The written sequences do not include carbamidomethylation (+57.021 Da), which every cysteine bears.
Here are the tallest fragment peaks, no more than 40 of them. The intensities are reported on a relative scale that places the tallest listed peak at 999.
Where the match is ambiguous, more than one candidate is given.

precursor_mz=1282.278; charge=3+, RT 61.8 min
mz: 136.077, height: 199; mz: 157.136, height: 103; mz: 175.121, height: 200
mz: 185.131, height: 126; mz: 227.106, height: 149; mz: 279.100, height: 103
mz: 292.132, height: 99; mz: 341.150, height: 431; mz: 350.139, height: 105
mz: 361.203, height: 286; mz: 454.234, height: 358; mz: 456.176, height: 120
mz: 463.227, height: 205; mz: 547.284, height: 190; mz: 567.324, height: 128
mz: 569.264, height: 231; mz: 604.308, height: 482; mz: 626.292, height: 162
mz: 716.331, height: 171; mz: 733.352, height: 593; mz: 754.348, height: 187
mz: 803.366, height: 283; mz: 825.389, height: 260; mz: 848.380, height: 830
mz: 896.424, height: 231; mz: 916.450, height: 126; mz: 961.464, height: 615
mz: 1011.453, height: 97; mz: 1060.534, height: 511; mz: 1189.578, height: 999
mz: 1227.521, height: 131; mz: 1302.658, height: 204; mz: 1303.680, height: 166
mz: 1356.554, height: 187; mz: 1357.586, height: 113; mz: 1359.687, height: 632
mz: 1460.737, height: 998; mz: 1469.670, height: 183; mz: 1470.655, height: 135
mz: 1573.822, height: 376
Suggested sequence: ALYDYQAADDTEISFDPENLITGIEVIDEGWWR
Est. probability: 0.99
Elemental formula: C174H250N40O59; Calculated mass: 3843.7792 Da; Explained intensity: 89%; Protein match: Drebrin-like protein (DBNL, Q9UJU6); Protein positions: 378-410; Protein's organism: Homo sapiens; Measured neutral mass: 3843.812 Da
Annotated peaks:
m/z 136.077: imm(Y)
m/z 157.136: a2
m/z 175.121: y1
m/z 185.131: b2
m/z 227.106: int. PE
m/z 279.100: int. YD
m/z 292.132: int. YQ
m/z 341.150: int. PEN
m/z 350.139: int. SFD
m/z 361.203: y2
m/z 454.234: int. PENL
m/z 456.176: int. DPEN
m/z 463.227: b4
m/z 547.284: y3
m/z 567.324: int. PENLI
m/z 604.308: y4
m/z 626.292: b5
m/z 716.331: y5-NH3
m/z 733.352: y5
m/z 754.348: b6
m/z 825.389: b7
m/z 848.380: y6
m/z 896.424: b8
m/z 961.464: y7
m/z 1011.453: b9
m/z 1060.534: y8
m/z 1189.578: y9
m/z 1227.521: b11
m/z 1302.658: y10
m/z 1359.687: y11
m/z 1460.737: y12
m/z 1469.670: b13
m/z 1573.822: y13

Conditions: The sample was obtained from Homo sapiens. The digest was prepared with trypsin. MS2 fragmentation method: HCD.